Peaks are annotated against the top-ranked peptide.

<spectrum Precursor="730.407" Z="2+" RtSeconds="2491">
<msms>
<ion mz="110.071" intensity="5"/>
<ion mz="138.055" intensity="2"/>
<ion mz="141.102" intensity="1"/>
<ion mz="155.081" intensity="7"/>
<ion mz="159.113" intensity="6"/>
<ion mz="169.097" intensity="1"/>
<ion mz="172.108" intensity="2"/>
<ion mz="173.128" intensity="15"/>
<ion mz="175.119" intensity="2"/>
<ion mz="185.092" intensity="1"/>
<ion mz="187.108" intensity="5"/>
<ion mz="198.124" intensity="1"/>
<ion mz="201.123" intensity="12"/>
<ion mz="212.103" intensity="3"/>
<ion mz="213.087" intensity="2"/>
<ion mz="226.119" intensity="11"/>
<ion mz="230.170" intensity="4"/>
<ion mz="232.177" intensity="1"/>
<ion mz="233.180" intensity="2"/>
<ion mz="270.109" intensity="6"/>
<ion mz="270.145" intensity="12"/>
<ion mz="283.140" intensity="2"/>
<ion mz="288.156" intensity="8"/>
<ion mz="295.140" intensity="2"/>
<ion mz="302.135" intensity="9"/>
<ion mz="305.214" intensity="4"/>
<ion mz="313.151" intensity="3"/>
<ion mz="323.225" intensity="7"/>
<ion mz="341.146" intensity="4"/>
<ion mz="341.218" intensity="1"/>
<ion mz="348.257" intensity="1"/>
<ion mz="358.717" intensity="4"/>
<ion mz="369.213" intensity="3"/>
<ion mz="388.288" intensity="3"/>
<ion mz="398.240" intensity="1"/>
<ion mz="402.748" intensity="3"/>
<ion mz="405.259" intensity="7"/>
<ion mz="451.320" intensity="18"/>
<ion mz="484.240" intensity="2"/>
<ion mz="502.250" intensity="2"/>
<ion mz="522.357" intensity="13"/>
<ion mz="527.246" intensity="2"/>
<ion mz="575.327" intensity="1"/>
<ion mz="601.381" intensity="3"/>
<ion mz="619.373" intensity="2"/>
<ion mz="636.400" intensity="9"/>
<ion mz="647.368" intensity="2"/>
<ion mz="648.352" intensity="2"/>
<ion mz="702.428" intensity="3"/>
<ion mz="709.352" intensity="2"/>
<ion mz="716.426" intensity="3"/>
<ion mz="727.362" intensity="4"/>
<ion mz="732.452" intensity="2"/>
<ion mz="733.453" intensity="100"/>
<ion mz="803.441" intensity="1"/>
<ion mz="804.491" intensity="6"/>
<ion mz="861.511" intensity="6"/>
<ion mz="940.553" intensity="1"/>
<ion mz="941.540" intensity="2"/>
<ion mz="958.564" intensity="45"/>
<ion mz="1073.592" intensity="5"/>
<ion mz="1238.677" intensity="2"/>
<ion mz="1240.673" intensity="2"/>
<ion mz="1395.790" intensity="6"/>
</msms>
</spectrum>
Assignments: 451.32 y_1 +K[TMTpro]; 522.36 y_2 +A; 636.40 y_3 +N; 733.45 y_4 +P; 804.49 y_5 +A; 861.51 y_6 +G; 958.56 y_7 +P; 1073.59 y_8 +D; 201.12 b_2 +SL; 288.16 b_3 +S; 502.25 b_5 +VD; 727.36 b_8 +PGA; 619.37 y_3-NH3; 716.43 y_4-NH3; 941.54 y_7-NH3; 270.15 b_3-H2O; 369.21 b_4-H2O; 484.24 b_5-H2O; 709.35 b_8-H2O; 173.13 a_2; 141.10 int. AP-CO; 155.08 int. PG; 159.11 int. SV-CO; 169.10 int. AP; 185.09 int. DP-CO; 187.11 int. SV; 212.10 int. PN; 213.09 int. DP; 226.12 int. PGA; 270.11 int. DPG; 283.14 int. APN; 302.14 int. SVD; 341.15 int. DPGA; 305.21 intact tag
Proposed peptide: SLSVDPGAPNAK[TMTpro] - 0.99
Formula: C57[13C]7H107N15[15N]2O21
Calculated mass: 1458.8003 Da
Explained intensity: 81%
Observed mass: 1458.799 Da
Stretches of unproven order: S1-L2

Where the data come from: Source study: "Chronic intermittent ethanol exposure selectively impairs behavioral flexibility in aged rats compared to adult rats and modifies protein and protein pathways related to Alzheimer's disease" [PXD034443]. The sample material stems from Rattus norvegicus. Hippocampus homogenized in 8 M urea/HEPES by sonication, reduced with TCEP, alkylated with iodoacetamide, trypsin digested; TMTpro labelled, fractionated, phosphopeptides enriched for phospho runs; analysed on Q Exactive HF. Sample conditions: material: hippocampus; time: young adult (8 weeks old at start); tmt mix: ethanol gavage and water gavage rats; fraction: 15. The proteins were cleaved with trypsin. Instrument: Q Exactive HF.